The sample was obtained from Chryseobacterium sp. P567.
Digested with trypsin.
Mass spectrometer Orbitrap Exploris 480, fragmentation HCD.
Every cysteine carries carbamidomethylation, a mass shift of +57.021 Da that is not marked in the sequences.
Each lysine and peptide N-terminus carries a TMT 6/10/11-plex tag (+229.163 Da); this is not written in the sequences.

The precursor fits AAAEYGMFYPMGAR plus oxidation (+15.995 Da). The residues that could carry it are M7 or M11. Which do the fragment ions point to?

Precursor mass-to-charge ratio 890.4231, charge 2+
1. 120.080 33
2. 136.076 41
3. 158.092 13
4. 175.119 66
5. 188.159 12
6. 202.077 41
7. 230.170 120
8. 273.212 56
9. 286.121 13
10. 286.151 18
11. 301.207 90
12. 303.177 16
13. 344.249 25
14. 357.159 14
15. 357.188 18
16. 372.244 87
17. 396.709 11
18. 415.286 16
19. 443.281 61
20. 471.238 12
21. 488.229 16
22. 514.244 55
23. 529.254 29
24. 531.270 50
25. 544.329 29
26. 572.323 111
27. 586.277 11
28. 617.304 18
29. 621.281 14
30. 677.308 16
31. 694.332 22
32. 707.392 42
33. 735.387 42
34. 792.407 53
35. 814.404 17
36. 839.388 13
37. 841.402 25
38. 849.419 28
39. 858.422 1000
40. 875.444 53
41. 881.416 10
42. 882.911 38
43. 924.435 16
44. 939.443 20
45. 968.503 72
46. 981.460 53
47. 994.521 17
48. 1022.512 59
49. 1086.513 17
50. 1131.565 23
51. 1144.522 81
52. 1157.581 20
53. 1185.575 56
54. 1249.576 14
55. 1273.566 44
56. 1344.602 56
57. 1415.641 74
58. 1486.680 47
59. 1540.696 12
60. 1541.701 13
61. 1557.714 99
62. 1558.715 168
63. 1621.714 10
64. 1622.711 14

y(5) at 531.270, y(6) at 694.332 and y(7) at 841.402 can be explained by M7 but not by M11. M7 is the site: AAAEYGM[Oxidation]FYPMGAR.

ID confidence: 99%
Ions assigned: 120.080 (Imm-F), 136.076 (Imm-Y), 158.092 (y(1)-NH3), 175.119 (y(1)), 230.170 (cleaved tag), 273.212 (a(1)), 286.121 (PMG internal), 286.151 (y(3)-NH3), 301.207 (b(1)), 303.177 (y(3)), 344.249 (a(2)), 357.159 (PMGA internal), 372.244 (b(2)), 415.286 (a(3)), 443.281 (b(3)), 514.244 (y(5)-NH3), 531.270 (y(5)), 544.329 (a(4)), 572.323 (b(4)), 677.308 (y(6)-NH3), 694.332 (y(6)), 707.392 (a(5)), 735.387 (b(5)), 792.407 (b(6)), 841.402 (y(7)), 858.422 (precursor-CH4SO++), 875.444 (b(7)-CH4SO), 881.416 (precursor-H2O++), 924.435 (y(8)-CH4SO), 939.443 (b(7)), 981.460 (y(9)-CH4SO), 1022.512 (b(8)-CH4SO), 1086.513 (b(8)), 1144.522 (y(10)-CH4SO), 1185.575 (b(9)-CH4SO), 1249.576 (b(9)), 1273.566 (y(11)-CH4SO), 1344.602 (y(12)-CH4SO), 1415.641 (y(13)-CH4SO)